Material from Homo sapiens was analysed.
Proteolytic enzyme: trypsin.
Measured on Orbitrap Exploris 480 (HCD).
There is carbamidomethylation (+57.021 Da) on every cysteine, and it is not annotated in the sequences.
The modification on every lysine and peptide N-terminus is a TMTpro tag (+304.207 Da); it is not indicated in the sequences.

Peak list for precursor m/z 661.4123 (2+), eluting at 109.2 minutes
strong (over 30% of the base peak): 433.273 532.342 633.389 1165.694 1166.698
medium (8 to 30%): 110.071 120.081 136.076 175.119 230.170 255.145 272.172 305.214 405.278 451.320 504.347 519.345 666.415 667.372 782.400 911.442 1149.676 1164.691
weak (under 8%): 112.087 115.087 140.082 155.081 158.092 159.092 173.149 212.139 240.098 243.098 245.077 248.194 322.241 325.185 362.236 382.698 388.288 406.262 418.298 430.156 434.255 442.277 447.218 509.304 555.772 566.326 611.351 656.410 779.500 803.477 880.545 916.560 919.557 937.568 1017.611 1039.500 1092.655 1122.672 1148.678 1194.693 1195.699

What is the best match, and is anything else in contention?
{"TLFITGLPR": "99%"}

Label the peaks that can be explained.
imm R-NH3 112.087, imm F 120.081, y1-NH3 158.092, y1 175.119, y2-NH3 255.145, y2 272.172, cleaved tag 305.214, b1 406.262, y4 442.277, b2 519.345, y6 656.410, b3 666.415, b4 779.500, y7 803.477, b5 880.545, y8 916.560, b6-H2O 919.557, b6 937.568

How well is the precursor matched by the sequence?
The calculated m/z is 661.4118, so the error is +0.8 ppm.